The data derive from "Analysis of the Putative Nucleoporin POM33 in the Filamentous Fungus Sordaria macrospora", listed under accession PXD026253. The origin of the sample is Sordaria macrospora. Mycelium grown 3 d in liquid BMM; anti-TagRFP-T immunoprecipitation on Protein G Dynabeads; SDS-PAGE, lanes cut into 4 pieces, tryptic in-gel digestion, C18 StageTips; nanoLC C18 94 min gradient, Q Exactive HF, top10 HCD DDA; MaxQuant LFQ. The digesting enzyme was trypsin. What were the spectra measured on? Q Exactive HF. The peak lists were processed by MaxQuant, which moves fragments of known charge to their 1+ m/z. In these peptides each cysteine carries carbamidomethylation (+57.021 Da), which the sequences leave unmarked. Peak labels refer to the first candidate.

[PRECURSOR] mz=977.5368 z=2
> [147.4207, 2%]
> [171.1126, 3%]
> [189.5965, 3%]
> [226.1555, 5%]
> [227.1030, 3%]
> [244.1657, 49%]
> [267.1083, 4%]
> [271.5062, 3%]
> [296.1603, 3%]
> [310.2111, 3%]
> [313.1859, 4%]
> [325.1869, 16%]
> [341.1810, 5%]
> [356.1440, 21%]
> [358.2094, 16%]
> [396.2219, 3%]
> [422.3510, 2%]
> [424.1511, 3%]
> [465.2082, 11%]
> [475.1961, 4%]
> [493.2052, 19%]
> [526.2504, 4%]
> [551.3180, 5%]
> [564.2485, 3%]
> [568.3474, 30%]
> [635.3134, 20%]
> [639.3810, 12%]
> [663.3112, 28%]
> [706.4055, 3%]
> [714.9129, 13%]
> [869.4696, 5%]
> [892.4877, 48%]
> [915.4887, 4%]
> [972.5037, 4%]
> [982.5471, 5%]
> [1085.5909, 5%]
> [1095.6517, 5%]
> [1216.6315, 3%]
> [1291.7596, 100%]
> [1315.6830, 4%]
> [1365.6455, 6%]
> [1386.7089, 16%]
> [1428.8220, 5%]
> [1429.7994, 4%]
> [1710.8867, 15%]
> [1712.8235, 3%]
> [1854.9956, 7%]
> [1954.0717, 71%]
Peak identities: {"y2": 244.17, "y3": 358.21, "y5": 568.35, "y6": 639.38, "y8": 869.47, "y9": 982.55, "y10": 1095.65, "y12": 1291.76, "y13": 1428.82, "y13++": 714.91, "y16++": 892.49, "y17": 1855.00, "b2": 171.11, "b5": 526.25, "b6": 663.31, "b9": 972.50, "b10": 1085.59, "b12": 1315.68, "b13": 1386.71, "b16": 1710.89, "y2-H2O": 226.16, "y3-NH3": 341.18, "y5-NH3": 551.32, "y13-NH3++": 706.41, "a6": 635.31, "p": 1954.07, "int PE": 227.10, "int EH": 267.11, "int PVL": 310.21, "int PIN": 325.19, "int PEE": 356.14, "int APIN": 396.22, "int PEEH": 493.21}
Potential peptides:
#1 VAPEEHPVLLTEAPINPK (confidence 99%)
Modified residues: none
Monoisotopic mass: 1953.0571 Da
Error: +1.0 ppm
Bond coverage: 11 of 17
Protein: Actin (SMACR_04416, A0A8S8ZT67)
Organism: Sordaria macrospora
Neutral mass: 1953.059 Da
Order not shown by the fragments: P3-E5, P7-V8, T11-E12, P14-I15, P17-K18